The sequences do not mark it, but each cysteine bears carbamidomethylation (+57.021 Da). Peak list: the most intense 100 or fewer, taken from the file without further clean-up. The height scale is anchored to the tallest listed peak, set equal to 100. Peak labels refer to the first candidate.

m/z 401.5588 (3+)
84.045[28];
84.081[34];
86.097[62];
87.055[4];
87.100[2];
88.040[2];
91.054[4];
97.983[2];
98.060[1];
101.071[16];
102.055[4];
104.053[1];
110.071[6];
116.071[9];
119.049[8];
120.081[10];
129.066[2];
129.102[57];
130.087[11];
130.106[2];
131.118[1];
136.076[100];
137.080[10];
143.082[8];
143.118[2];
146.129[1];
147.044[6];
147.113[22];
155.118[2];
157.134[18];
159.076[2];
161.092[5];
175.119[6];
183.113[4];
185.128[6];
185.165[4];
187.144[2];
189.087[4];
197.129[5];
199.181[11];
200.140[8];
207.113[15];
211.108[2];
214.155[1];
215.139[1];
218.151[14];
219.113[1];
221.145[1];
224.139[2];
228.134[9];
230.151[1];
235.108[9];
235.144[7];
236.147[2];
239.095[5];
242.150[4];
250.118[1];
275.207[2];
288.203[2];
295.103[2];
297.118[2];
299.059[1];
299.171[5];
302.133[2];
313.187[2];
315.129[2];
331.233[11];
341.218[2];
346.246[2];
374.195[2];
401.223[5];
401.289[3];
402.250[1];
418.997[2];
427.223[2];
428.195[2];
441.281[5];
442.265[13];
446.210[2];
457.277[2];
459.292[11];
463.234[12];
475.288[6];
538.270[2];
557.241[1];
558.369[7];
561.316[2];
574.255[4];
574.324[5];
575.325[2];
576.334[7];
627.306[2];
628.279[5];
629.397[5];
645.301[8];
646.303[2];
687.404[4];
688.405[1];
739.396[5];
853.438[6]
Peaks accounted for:
- 84.045: imm E-18
- 84.081: imm K-17
- 86.097: imm L/I
- 87.100: imm L/I M+1
- 101.071: imm Q
- 102.055: imm E
- 104.053: imm M
- 129.102: y1-18
- 130.087: y1-17
- 130.106: y1-18 M+1
- 147.113: y1
- 200.140: y2-18
- 218.151: y2
- 230.151: y4^2
- 297.118: int(GEQ-18)
- 299.171: int(QAV)
- 313.187: int(QLA)
- 315.129: int(GEQ)
- 331.233: y3
- 341.218: int(VQL)
- 428.195: b4-18
- 441.281: y4-18
- 442.265: y4-17
- 446.210: b4
- 459.292: y4
- 557.241: b5-17
- 558.369: y5
- 628.279: b6-17
- 629.397: y6
- 645.301: b6
- 646.303: b6 M+1
Candidates:
  KMGEQAVQLAK [secure]
Calculated monoisotopic mass: 1201.6489 Da | Precursor error: +4.7 ppm | Explained intensity: 47% | Backbone bonds with an ion: 7 of 10 | From protein: Propionyl-CoA carboxylase alpha chain, mitochondrial (pcca-1, Q19842) | Location: 301-311 | Taxon: Caenorhabditis elegans | Observed mass: 1201.655 Da | Order not fixed by the main ion series: K1-E4
Probable second peptide in the scan: YALNYTEAKK/3 at m/z 400.88, with b2 235.108, y2 275.207, y3 346.246, y4 475.288, y5 576.334, y6 739.396, y7 853.438

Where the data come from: The biological source of the sample is Caenorhabditis elegans. The study asks how C. elegans encodes a learned salt concentration, and seeks neuronal targets of the kinase PKC-1. Neuron-specific proteins were biotinylated by pan-neuronal TurboID and enriched with streptavidin. Total and phosphopeptide profiles were then compared between pkc-1 loss-of-function mutants and worms expressing gain-of-function pkc-1 pan-neuronally, in triplicate. Experimental condition: material: whole animals, neuronal proteins labelled by TurboID; genotype: pkc-1(nj3) loss of function; pan-neuronal TurboID; time: young adult; extract: streptavidin-enriched proteins, total peptides. Enzyme used for proteolysis: trypsin. Fragmentation: HCD; instrument: Q Exactive HF.